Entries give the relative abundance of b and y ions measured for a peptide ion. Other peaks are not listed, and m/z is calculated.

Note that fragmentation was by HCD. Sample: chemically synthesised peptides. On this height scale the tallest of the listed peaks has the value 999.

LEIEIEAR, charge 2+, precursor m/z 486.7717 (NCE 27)
175.119	30	y1
243.134	819	b2
246.156	110	y2
356.218	60	b3
365.708	90	y6 2+
375.199	120	y3
485.261	40	b4
488.283	300	y4
617.325	490	y5
730.409	999	y6
859.452	170	y7

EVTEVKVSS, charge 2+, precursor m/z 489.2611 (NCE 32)
106.050	340	y1
193.082	400	y2
229.118	360	b2
292.150	40	y3
330.166	400	b3
375.206	140	y7 2+
420.245	869	y4
459.209	40	b4
519.314	999	y5
648.356	380	y6
749.404	779	y7
785.440	40	b7
848.472	40	y8

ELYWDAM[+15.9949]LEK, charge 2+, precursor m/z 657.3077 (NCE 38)
147.113	350	y1
243.134	999	b2
276.155	400	y2
389.239	539	y3
536.275	230	y4
607.312	509	y5
722.339	829	y6
908.418	460	y7
1071.482	110	y8

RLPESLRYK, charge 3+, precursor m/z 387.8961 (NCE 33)
147.113	70	y1
184.126	20	b3 2+
270.192	999	b2
290.184	20	y4 2+
292.164	20	b5 2+
310.176	40	y2
333.700	50	y5 2+
367.245	10	b3
426.756	130	b7 2+
446.748	20	y7 2+
466.277	130	y3
496.288	200	b4
508.288	40	b8 2+
579.361	140	y4
583.320	80	b5
666.393	330	y5
696.404	30	b6
795.436	80	y6
892.489	20	y7

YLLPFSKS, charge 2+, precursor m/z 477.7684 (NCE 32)
106.050	20	y1
234.145	120	y2
277.155	959	b2
283.153	220	y5 2+
321.177	280	y3
339.695	40	y6 2+
390.239	30	b3
468.245	130	y4
565.298	999	y5
678.382	460	y6
791.466	70	y7

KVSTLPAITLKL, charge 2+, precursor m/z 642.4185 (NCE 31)
132.102	80	y1
228.171	400	b2
260.197	999	y2
315.203	120	b3
373.281	200	y3
405.758	40	b8 2+
416.250	80	b4
456.282	120	b9 2+
474.329	320	y4
529.334	519	b5
587.413	40	y5
697.424	200	b7
755.503	959	y7
810.508	280	b8
868.587	160	y8
911.556	440	b9
969.634	120	y9
1024.640	480	b10
1056.666	999	y10
1155.735	400	y11

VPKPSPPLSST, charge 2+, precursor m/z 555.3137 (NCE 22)
120.066	150	y1
197.128	100	b2
207.098	410	y2
294.130	220	y3
325.223	270	b3
352.211	40	b7 2+
407.214	10	y4
408.753	110	b8 2+
452.269	310	b9 2+
457.253	10	y9 2+
495.785	500	b10 2+
504.266	60	y5
505.779	999	y10 2+
509.308	180	b5
601.319	240	y6
606.361	40	b6
703.414	40	b7
785.404	310	y8
816.498	629	b8
903.530	500	b9
913.499	150	y9
990.562	130	b10
1010.552	110	y10

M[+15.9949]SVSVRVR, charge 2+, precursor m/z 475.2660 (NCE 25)
175.119	999	y1
235.075	310	b2
265.182	30	y4 2+
274.187	160	y2
308.698	70	y5 2+
334.143	360	b3
358.232	160	y6 2+
388.210	40	b7 2+
401.748	130	y7 2+
421.175	60	b4
430.288	70	y3
529.357	80	y4
616.389	320	y5
676.345	150	b6
715.457	130	y6
775.413	420	b7
802.489	40	y7